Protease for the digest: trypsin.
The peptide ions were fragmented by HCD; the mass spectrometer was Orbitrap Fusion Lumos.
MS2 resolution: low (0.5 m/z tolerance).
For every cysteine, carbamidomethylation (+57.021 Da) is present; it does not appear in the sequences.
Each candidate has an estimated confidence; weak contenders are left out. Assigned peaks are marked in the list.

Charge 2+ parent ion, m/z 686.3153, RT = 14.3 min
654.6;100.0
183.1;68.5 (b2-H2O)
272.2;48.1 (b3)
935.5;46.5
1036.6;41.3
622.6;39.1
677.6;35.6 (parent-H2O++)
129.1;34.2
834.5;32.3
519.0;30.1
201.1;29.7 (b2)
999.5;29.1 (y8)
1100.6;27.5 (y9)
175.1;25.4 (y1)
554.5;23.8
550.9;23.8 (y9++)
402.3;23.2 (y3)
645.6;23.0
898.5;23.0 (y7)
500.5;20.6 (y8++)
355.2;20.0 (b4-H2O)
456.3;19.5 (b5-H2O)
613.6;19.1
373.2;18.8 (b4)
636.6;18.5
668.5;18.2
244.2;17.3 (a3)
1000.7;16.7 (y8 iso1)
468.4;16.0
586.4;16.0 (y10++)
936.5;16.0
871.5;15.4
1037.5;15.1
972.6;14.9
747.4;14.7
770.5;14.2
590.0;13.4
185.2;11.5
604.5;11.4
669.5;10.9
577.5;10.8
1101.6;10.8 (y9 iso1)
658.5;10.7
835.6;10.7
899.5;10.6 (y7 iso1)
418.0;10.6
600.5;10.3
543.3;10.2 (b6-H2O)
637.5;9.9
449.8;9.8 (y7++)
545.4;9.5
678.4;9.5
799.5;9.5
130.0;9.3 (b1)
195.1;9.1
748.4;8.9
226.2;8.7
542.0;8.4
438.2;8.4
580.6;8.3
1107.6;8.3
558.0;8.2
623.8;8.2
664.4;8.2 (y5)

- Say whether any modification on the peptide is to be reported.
  Yes. To report: acetylation on the N-terminus, oxidation on M7 and oxidation on M8.

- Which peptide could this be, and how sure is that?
  1. (+42.01)-SAATTSM(+15.99)M(+15.99)DKVR, probability 99%